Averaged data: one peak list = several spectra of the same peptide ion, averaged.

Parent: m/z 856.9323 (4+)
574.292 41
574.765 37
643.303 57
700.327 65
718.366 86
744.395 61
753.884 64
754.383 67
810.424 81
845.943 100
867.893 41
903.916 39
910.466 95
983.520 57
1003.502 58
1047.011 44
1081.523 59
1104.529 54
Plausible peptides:
1. LAPEHPVPAAYADSWEALAWVISHLGPAGDGAR | strong, 90%
Mods: none
Formula: C157H230N42O45
Fragment annotation: 643.303 y7, 700.327 y8, 718.366 y14++, 744.395 b7, 753.884 y15++, 754.383 y15++ isotope, 810.424 y16++, 845.943 y17++, 867.893 b16++, 910.466 y18++, 983.520 b10, 1003.502 y19++, 1047.011 y20++, 1104.529 y21++

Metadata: The biological source of the sample is Zea mays. Fragmentation used: CID.